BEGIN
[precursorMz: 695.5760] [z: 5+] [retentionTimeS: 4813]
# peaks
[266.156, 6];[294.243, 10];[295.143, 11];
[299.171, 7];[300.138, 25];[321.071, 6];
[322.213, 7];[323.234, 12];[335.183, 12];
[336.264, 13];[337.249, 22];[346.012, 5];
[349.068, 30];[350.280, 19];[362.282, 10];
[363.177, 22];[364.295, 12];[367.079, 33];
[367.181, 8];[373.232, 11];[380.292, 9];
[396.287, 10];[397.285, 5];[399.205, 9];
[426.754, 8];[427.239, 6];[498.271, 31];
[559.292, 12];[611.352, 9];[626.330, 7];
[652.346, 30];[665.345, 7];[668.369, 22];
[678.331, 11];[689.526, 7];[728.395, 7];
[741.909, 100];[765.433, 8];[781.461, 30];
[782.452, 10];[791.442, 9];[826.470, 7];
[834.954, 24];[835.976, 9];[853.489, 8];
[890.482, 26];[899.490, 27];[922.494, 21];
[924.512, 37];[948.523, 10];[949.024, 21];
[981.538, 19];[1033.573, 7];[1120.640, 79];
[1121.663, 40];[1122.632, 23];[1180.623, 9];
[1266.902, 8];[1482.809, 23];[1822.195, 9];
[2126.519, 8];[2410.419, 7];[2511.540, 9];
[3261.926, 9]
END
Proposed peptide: AQVQALGLAEAQPMAVVQSVPGAHPVPVYAFSIK, probable
Elemental formula: C159H253N41O44S
Cleavages seen: 15 of 33
Protein: Protein PML (PML, P29590)
Organism: Homo sapiens
Explained peaks:
b3+ 299.171
internal-PMA 300.138
internal-PGAH 363.177
internal-PMAV 399.205
b5+ 498.271
b6+ 611.352
internal-PMAVVQ 626.330
b7+ 668.369
y6+ 728.395
y14++ 741.909
b8+ 781.461
y15++ 791.442
y16++ 834.954
y17-NH3++ 890.482
y8+ 924.512
y18++ 948.523
y18++ M+1 949.024
b10+ 981.538
y20++ 1033.573
y10+ 1120.640
b12+ 1180.623
y14+ 1482.809

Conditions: The biological source of the sample is Homo sapiens. Experimental condition: strain: U2OS; treatment: untreated; time: 0 h; extract: His10-SUMO-2 conjugate purification (denaturing). The protease here was trypsin. Acquired with HCD fragmentation.